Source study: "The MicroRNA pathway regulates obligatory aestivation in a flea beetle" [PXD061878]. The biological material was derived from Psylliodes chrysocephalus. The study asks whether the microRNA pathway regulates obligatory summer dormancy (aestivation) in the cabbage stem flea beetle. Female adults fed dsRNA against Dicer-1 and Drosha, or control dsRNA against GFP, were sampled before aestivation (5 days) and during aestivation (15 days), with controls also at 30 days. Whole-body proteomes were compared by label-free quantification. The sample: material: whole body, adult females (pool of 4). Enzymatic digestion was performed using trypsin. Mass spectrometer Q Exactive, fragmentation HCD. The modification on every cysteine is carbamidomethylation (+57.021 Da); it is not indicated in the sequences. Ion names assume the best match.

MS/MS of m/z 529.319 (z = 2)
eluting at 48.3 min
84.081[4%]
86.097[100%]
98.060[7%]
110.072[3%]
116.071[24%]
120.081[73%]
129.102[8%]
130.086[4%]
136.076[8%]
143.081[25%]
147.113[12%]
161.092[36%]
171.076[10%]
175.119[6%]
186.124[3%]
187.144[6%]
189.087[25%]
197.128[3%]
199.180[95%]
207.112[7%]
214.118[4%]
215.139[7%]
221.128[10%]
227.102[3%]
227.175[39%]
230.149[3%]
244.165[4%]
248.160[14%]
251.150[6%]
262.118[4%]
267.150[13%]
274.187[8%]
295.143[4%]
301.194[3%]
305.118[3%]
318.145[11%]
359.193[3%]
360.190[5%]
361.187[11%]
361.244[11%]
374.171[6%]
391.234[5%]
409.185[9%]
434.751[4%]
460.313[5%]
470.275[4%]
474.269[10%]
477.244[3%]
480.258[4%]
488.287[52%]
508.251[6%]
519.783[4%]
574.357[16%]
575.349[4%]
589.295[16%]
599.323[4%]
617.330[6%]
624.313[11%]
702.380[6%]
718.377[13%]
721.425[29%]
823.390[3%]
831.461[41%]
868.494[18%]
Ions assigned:
| m/z | ion |
|---|---|
| 147.113 | y1 |
| 391.234 | y3 |
| 488.287 | y4 |
| 617.330 | y5 |
| 718.377 | y6 |
| 831.461 | y7 |
| 227.175 | b2 |
| 129.102 | y1-H2O |
| 130.086 | y1-NH3 |
| 470.275 | y4-H2O |
| 599.323 | y5-H2O |
| 199.180 | a2 |
| 187.144 | int(LT-CO) |
| 197.128 | int(LT-H2O) |
| 215.139 | int(LT) |
| 227.102 | int(EP) |
| 84.081 | imm K-NH3 |
| 86.097 | imm L/I |
| 120.081 | imm F |
Likeliest peptide: LILTEPPFK
Confidence in the match: secure
Modifications: none
Chemical formula: C52H84N10O13
Monoisotopic mass: 1056.6219 Da
Intensity explained: 53%
Source protein: Ankyrin-2 (PSYICH_LOCUS9290, A0A9P0CU19)
Organism: Psylliodes chrysocephalus
Measured neutral mass: 1056.623 Da
Order not fixed by the main ion series: P7-F8
Likely co-fragmented peptide: LHPEFPYIDAEVR, 3+, precursor 529.27. Ions: y1 175.119, b2 251.150, y2 274.187, y4 474.269, b4 477.244, y5 589.295, b5 624.313, y6 702.380